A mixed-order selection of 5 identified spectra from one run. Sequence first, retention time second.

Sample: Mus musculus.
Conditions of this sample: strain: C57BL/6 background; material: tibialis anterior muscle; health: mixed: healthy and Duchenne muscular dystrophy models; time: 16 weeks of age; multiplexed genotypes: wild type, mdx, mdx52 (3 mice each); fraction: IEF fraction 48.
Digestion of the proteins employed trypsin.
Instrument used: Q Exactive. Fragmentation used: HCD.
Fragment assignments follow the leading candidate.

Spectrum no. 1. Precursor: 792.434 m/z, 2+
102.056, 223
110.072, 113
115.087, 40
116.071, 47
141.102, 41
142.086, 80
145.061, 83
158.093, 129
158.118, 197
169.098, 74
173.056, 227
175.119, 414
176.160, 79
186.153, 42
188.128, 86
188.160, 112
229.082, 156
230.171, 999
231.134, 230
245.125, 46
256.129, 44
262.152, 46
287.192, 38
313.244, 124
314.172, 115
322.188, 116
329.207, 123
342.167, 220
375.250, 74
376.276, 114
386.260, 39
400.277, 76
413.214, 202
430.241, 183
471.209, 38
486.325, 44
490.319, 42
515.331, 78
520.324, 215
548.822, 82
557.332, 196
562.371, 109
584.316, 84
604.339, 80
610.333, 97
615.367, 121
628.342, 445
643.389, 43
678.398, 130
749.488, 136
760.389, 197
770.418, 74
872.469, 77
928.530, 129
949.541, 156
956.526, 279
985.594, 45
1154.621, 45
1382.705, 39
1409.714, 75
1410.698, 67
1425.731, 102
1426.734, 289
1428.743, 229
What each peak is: 175.119 -> y1 | 262.152 -> y2 | 430.241 -> y4 | 628.342 -> y6 | 985.594 -> y7 | 557.332 -> y8²⁺ | 678.398 -> y10²⁺ | 229.082 -> b2 | 342.167 -> b3 | 471.209 -> b4 | 956.526 -> b6 | 1154.621 -> b8 | 158.093 -> y1-NH3 | 245.125 -> y2-NH3 | 413.214 -> y4-NH3 | 610.333 -> y6-H2O | 548.822 -> y8-NH3²⁺ | 314.172 -> a3 | 928.530 -> a6 | 256.129 -> PAS internal | 615.367 -> EQK(+229.16) internal | 102.056 -> imm. E | 230.171 -> intact tag
Peptide: (+42.01)-GEIEQK(+229.16)PTPASR
Conf.: 99%
Could also be: none found
tR = 28.4 min

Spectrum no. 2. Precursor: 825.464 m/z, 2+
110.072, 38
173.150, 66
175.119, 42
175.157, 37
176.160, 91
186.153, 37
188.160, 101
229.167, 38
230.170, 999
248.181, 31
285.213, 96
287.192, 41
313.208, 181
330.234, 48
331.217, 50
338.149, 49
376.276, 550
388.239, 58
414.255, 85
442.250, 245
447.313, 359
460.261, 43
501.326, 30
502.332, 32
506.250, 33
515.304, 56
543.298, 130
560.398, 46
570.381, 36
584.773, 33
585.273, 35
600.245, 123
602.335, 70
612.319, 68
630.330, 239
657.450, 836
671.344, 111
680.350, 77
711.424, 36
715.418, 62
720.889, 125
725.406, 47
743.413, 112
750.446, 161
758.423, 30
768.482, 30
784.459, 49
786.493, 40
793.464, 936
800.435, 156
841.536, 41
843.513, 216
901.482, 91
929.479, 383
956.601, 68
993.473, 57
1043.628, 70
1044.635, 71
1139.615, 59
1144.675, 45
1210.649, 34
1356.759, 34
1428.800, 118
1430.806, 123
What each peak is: 376.276 -> y1 | 447.313 -> y2 | 560.398 -> y3 | 657.450 -> y4 | 786.493 -> y5 | 843.513 -> y6 | 956.601 -> y7 | 1043.628 -> y8 | 1144.675 -> y9 | 506.250 -> b2 | 993.473 -> b7 | 768.482 -> y5-H2O | 442.250 -> b2-CH4SO | 543.298 -> b3-CH4SO | 630.330 -> b4-CH4SO | 743.413 -> b5-CH4SO | 800.435 -> b6-CH4SO | 929.479 -> b7-CH4SO | 1139.615 -> b9-CH4SO | 1210.649 -> b10-CH4SO | 793.464 -> p-CH4SO²⁺ | 230.170 -> intact tag | 1044.635 -> y8 iso1
Peptide: (+229.16)-M(+15.99)ETSLGEPLAK(+229.16)
Conf.: 99%
Could also be: none found
tR = 39.6 min

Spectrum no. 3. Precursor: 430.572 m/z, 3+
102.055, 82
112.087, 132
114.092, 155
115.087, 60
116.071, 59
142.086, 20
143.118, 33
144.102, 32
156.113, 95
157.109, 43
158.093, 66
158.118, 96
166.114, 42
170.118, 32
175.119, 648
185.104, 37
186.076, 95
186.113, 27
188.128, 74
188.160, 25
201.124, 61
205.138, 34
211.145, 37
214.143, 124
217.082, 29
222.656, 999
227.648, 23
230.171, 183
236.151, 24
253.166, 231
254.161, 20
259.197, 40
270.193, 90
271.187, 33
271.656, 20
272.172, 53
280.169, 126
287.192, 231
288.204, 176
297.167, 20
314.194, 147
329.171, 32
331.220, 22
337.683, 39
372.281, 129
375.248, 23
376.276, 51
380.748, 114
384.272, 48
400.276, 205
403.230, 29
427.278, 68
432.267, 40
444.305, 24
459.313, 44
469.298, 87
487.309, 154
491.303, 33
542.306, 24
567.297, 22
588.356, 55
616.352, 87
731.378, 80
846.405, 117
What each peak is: 175.119 -> y1 | 331.220 -> y2 | 166.114 -> y2²⁺ | 444.305 -> y3 | 222.656 -> y3²⁺ | 280.169 -> y4²⁺ | 337.683 -> y5²⁺ | 287.192 -> b1 | 400.276 -> b2 | 487.309 -> b3 | 616.352 -> b4 | 731.378 -> b5 | 846.405 -> b6 | 157.109 -> y1-H2O | 158.093 -> y1-NH3 | 314.194 -> y2-NH3 | 427.278 -> y3-NH3 | 214.143 -> y3-NH3²⁺ | 542.306 -> y4-NH3 | 271.656 -> y4-NH3²⁺ | 329.171 -> y5-NH3²⁺ | 469.298 -> b3-H2O | 259.197 -> a1 | 372.281 -> a2 | 459.313 -> a3 | 588.356 -> a4 | 201.124 -> LS internal | 217.082 -> SE internal | 270.193 -> IR internal | 102.055 -> imm. E | 112.087 -> imm. R-NH3 | 230.171 -> intact tag
Peptide: (+229.16)-GLSEDDIRR
Conf.: 99%
Could also be: none found
tR = 23.4 min

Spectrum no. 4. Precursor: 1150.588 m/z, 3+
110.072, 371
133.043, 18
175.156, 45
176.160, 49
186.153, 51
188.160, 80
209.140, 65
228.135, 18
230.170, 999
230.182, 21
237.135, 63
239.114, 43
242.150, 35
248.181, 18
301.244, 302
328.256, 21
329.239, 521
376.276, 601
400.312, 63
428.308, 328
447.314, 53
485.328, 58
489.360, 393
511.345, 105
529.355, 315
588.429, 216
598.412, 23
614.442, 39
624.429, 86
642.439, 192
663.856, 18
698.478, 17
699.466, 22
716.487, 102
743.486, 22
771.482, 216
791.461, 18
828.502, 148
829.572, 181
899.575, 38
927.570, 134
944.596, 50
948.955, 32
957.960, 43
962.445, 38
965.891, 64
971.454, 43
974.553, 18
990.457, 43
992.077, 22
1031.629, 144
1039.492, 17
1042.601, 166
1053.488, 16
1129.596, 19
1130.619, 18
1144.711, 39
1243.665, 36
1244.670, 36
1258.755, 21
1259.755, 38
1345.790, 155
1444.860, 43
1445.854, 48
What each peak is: 376.276 -> y1 | 489.360 -> y2 | 588.429 -> y3 | 716.487 -> y4 | 829.572 -> y5 | 944.596 -> y6 | 1031.629 -> y7 | 1144.711 -> y8 | 1258.755 -> y9 | 1345.790 -> y10 | 1444.860 -> y11 | 791.461 -> y12²⁺ | 329.239 -> b1 | 428.308 -> b2 | 529.355 -> b3 | 642.439 -> b4 | 771.482 -> b5 | 828.502 -> b6 | 927.570 -> b7 | 1042.601 -> b8 | 1243.665 -> b10 | 698.478 -> y4-H2O | 699.466 -> y4-NH3 | 511.345 -> b3-H2O | 624.429 -> b4-H2O | 301.244 -> a1 | 400.312 -> a2 | 614.442 -> a4 | 743.486 -> a5 | 899.575 -> a7 | 209.140 -> HV-CO internal | 228.135 -> NL internal | 237.135 -> HV internal | 239.114 -> TH internal | 242.150 -> LQ internal | 110.072 -> imm. H | 133.043 -> imm. C(cam) | 230.170 -> intact tag | 1244.670 -> b10 iso1 | 1445.854 -> y11 iso1
Peptide: (+229.16)-VVTIEGVDSNM(+15.99)C(+57.02)C(+57.02)GTHVSNLSDLQVIK(+229.16)
Conf.: 99%
Could also be: none found
tR = 52.1 min

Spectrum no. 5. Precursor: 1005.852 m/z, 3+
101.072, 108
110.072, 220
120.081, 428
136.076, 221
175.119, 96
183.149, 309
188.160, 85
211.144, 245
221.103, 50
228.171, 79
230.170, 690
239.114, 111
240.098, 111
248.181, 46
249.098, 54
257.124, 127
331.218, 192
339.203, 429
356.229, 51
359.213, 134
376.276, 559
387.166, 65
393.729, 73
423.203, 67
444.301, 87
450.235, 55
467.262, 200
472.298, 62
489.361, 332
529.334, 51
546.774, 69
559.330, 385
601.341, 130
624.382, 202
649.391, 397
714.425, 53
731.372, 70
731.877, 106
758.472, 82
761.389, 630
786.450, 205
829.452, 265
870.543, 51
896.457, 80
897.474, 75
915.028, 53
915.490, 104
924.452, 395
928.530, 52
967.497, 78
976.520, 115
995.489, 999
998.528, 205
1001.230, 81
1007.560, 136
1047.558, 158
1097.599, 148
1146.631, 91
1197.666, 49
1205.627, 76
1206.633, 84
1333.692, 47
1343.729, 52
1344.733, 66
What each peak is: 376.276 -> y1 | 489.361 -> y2 | 649.391 -> y3 | 786.450 -> y4 | 393.729 -> y4²⁺ | 915.490 -> y5 | 331.218 -> b1 | 444.301 -> b2 | 559.330 -> b3 | 761.389 -> b5 | 924.452 -> b6 | 995.489 -> b7 | 1205.627 -> b9 | 1333.692 -> b10 | 998.528 -> y6-CH4SO | 1097.599 -> y7-CH4SO | 1343.729 -> y9-CH4SO | 896.457 -> a6 | 967.497 -> a7 | 183.149 -> PL-CO internal | 211.144 -> PL internal | 257.124 -> QQ internal | 339.203 -> PLQ internal | 423.203 -> QFF internal | 467.262 -> PLQQ internal | 101.072 -> imm. Q | 110.072 -> imm. H | 120.081 -> imm. F | 136.076 -> imm. Y | 230.170 -> intact tag | 1206.633 -> b9 iso1 | 1344.733 -> y9-CH4SO iso1
Peptide: (+229.16)-TLDSDYAPLQQFFVVM(+15.99)EHC(+57.02)LK(+229.16)
Conf.: 99%
Could also be: none found
tR = 57.6 min